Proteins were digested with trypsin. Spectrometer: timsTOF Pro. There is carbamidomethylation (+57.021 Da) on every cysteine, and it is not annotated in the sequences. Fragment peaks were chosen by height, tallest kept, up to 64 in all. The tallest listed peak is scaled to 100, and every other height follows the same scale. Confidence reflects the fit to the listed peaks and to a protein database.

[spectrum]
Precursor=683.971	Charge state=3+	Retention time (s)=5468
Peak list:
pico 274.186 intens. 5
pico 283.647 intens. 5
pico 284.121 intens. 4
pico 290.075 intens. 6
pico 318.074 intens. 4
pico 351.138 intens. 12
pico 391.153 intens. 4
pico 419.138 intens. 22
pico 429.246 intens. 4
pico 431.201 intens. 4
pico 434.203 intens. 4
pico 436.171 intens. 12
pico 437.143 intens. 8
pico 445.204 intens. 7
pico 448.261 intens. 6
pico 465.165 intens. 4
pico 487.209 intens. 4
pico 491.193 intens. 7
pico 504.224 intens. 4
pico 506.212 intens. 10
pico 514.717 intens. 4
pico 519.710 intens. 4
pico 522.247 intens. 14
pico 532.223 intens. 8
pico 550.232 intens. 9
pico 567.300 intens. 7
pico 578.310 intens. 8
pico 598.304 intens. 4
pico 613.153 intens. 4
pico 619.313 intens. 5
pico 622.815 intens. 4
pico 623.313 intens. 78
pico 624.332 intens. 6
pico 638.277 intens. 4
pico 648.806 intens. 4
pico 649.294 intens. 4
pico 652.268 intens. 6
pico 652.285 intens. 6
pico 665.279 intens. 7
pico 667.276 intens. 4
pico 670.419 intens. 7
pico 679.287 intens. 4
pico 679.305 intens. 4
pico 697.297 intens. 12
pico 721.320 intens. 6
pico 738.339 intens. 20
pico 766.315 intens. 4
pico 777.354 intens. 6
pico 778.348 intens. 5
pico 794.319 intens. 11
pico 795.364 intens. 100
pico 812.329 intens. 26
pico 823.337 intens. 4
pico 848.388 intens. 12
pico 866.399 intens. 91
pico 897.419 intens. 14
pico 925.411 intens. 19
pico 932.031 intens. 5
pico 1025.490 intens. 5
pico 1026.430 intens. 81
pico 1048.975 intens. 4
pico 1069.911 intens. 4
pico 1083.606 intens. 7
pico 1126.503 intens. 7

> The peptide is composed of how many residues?
The peptide is 17 residues long.

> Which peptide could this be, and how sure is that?
ECFLFDLVCAGDGYEVR 99%

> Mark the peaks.
y2: 274.186
y4²⁺: 283.647
y5: 623.313
y6: 738.339
y7: 795.364
y8: 866.399
y9: 1026.430
b2: 290.075
b3: 437.143
b4: 550.232
b5: 697.297
b6: 812.329
b7: 925.411
y6-NH3: 721.320
y7-H2O: 777.354
y8-H2O: 848.388
b3-H2O: 419.138
b4-H2O: 532.223
b5-H2O: 679.287
b6-H2O: 794.319
a7: 897.419

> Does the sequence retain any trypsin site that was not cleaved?
No.

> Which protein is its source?
Heme-binding protein 1 (soul5, A0A8C1QLN5, Cyprinus carpio), residues 38 to 54 (other genes whose proteins hold it: 2).

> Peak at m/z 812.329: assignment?
The peak at m/z 812.329 is the ion b6, which here means the first 6 residues (ECFLFD), charge 1+.